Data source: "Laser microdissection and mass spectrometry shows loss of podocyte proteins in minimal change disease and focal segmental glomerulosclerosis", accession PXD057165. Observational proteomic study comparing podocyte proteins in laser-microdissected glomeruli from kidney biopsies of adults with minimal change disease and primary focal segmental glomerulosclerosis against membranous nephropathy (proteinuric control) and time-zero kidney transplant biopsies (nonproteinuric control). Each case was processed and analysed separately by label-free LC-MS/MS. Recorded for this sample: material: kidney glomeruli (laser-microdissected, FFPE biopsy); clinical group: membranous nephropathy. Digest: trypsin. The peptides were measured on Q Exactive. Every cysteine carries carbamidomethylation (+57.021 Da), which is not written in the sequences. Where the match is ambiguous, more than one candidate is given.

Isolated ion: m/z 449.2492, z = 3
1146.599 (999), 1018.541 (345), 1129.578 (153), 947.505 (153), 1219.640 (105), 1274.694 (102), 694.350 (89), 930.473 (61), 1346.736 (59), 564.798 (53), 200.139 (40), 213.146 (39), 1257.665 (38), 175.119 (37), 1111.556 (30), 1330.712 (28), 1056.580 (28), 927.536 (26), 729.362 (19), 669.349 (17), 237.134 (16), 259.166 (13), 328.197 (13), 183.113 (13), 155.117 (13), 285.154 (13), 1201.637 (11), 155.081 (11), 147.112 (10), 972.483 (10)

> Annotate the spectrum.
175.12 is y1 +R; 694.35 is y6; 947.51 is y8 +PR; 1018.54 is y9 +A; 1146.60 is y10 +Q; 1274.69 is y11 +K; 200.14 is b2 +AK; 328.20 is b3 +Q; 930.47 is y8-NH3; 1129.58 is y10-NH3; 564.80 is y10-H2O++; 1257.67 is y11-NH3; 183.11 is b2-NH3

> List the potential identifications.
AKQAPRPSFSTR (99%)

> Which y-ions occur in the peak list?
y1, y6, y8, y9, y10 and y11.

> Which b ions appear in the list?
b2 and b3.

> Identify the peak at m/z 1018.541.
m/z 1018.541 is y9: the last 9 residues (APRPSFSTR), charge 1+.